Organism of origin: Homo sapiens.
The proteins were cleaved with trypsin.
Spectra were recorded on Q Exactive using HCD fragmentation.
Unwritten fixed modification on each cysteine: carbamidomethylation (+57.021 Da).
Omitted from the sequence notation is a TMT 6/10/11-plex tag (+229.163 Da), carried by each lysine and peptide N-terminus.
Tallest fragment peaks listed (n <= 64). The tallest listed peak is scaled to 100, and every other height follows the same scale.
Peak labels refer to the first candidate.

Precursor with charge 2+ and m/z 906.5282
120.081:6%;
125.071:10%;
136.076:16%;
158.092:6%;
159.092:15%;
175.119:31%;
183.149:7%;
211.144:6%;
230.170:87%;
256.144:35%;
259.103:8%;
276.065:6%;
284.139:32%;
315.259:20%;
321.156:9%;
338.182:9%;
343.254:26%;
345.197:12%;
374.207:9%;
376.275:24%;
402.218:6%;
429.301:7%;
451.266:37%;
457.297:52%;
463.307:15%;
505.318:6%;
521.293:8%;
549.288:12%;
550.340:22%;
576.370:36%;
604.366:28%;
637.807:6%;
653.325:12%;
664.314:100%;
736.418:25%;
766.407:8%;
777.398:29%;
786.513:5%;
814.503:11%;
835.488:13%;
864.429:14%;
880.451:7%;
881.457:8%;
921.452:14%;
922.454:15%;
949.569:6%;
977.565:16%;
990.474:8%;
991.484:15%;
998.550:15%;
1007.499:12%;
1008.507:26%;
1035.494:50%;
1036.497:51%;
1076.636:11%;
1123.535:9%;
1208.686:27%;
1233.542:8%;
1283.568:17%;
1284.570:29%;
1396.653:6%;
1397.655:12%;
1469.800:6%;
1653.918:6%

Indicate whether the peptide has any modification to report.
Nope.

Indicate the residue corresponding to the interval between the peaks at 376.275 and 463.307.
The distance between the peaks is 87.032, which fits the residue mass of serine (S), 87.032.

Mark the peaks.
imm F	120.081
imm Y	136.076
imm W	159.092
whole tag	230.170
a1	315.259
b1	343.254
int. PIY	374.207
y1	376.275
a2	429.301
b2	457.297
y2	463.307
y3	550.340
a3	576.370
b3	604.366
y4	736.418
a5	786.513
b5	814.503
y5	835.488
a6	949.569
b6	977.565
y6	998.550
b7	1076.636
y8	1208.686
y10	1469.800

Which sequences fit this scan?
{"INFPIYVWSSK": 0.99}

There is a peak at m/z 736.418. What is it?
m/z 736.418 is identified as y4, representing the last 4 residues (WSSK), charge 1+.